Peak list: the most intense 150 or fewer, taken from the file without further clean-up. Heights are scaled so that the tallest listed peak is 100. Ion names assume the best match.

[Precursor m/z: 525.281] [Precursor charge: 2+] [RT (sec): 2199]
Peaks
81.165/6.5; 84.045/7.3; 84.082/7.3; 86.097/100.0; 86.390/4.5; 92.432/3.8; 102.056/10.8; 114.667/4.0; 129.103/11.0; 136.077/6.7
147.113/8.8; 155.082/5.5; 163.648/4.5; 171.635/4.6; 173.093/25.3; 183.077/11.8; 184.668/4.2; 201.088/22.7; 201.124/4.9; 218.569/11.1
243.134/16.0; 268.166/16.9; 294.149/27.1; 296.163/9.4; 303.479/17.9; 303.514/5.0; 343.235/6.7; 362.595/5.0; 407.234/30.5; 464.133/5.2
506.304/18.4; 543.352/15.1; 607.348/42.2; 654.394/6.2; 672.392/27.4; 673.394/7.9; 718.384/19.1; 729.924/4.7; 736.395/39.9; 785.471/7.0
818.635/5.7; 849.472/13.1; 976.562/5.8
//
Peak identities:
y1 +K	147.113
y2 +M[Oxidation]	294.149
y3 +I	407.234
y4 +V	506.304
y5 +T	607.348
y6 +E	736.395
y7 +I	849.472
b2 +EA	201.088
y1-H2O	129.103
y3-CH4SO	343.235
y5-CH4SO	543.352
y6-CH4SO	672.392
y6-H2O	718.384
b2-H2O	183.077
b3-H2O	296.163
a1	102.056
a2	173.093
int. TV	201.124
int. IE	243.134
E-H2O immonium	84.045
K-NH3 immonium	84.082
L/I immonium	86.097
y6-CH4SO 13C	673.394
Possible sequences:
1. EAIETVIM[Oxidation]K	0.99
Modified residues: oxidation on M8; Bonds covered: 7 of 8; Source protein: 6-pyruvoyl tetrahydrobiopterin synthase (pr, P48611); Position in protein: 73-81; Taxon: Drosophila melanogaster; Stretches of unproven order: E1-A2

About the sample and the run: Sample species: Drosophila melanogaster. Recorded for this sample: material: cultured cells; medium: Schneider's Drosophila medium; time: 48 h. Proteins were subjected to digestion with trypsin. Instrument: Q Exactive HF; fragmentation: HCD.